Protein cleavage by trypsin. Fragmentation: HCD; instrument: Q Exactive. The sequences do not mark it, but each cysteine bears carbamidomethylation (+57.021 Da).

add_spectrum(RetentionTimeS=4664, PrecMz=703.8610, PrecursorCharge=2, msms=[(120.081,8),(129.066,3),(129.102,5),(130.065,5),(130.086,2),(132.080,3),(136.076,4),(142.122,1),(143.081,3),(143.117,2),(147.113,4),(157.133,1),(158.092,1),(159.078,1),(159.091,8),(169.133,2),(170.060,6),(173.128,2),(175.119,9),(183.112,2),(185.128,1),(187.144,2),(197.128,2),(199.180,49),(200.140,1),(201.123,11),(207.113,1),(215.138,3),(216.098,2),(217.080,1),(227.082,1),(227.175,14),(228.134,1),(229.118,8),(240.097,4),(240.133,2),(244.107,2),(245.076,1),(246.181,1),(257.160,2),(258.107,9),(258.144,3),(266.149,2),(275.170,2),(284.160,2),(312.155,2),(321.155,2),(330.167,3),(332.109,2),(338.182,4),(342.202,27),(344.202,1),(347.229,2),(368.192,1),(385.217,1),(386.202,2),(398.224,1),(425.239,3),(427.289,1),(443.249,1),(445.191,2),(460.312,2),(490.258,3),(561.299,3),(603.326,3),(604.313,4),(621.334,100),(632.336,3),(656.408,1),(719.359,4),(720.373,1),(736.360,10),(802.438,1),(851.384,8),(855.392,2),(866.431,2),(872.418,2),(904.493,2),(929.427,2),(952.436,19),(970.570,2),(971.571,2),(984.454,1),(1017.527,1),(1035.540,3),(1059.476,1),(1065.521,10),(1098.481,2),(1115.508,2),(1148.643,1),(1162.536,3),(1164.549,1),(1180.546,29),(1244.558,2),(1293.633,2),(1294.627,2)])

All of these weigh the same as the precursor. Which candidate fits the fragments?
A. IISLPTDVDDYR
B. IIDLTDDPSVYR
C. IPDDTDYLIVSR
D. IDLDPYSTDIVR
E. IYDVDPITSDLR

B, that is, IIDLTDDPSVYR. b and y ions matched in the spectrum: 6 for A, 11 for B, 2 for C, 5 for D and 3 for E.

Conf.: very strong
Assigned peaks:
175.119  y1
338.182  y2
621.334  y5
736.360  y6
851.384  y7
952.436  y8
1065.521  y9
1180.546  y10
1293.633  y11
227.175  b2
342.202  b3
158.092  y1-NH3
321.155  y2-NH3
603.326  y5-H2O
604.313  y5-NH3
1162.536  y10-H2O
199.180  a2
187.144  int. LT-CO
197.128  int. LT-H2O
201.123  int. ID-CO
215.138  int. LT
217.080  int. TD
229.118  int. ID
266.149  int. PSV-H2O
284.160  int. PSV
312.155  int. DLT-H2O
330.167  int. DLT
332.109  int. TDD
443.249  int. IDLT
445.191  int. DLTD
136.076  imm Y
1294.627  y11 13C